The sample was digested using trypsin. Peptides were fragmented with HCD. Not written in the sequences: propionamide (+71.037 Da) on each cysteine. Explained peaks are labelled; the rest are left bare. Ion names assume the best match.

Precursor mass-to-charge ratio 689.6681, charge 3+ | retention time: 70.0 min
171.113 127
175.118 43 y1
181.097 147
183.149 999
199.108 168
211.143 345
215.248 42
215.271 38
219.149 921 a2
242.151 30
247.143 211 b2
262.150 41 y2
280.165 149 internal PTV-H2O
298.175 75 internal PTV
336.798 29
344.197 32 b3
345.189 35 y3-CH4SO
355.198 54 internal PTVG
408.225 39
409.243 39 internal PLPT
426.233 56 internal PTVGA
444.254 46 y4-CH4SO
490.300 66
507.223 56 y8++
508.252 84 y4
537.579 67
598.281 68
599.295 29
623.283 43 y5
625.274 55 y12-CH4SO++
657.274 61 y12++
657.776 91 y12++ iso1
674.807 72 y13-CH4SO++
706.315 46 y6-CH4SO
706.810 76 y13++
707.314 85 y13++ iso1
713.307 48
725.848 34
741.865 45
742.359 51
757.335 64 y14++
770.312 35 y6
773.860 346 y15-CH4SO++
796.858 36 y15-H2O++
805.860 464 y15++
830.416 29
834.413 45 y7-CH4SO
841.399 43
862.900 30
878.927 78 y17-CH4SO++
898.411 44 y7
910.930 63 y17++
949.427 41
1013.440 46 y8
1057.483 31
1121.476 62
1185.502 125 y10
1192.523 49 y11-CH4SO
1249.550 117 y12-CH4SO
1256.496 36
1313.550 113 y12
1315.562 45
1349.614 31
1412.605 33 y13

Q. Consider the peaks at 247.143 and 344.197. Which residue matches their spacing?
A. With a residue mass of 97.053, proline (P) matches the gap of 97.054.

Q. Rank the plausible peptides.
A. FVPLPTVGAGDDKM(ox)DVM(ox)SR
Chance of being right: 99%

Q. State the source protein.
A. ATP-dependent Clp protease proteolytic subunit (PANT1444_LOCUS13481, A0A7S0EWF6, Phaeocystis antarctica), residues 65 to 83.

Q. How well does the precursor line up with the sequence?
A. The theoretical value, m/z 689.6677, yields a relative error of +0.6 ppm.

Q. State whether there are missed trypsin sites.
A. Cleavage was missed after K13, for a total of 1.

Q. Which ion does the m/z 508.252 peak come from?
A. The ion y4 accounts for m/z 508.252: the last 4 residues (VMSR), charge 1+.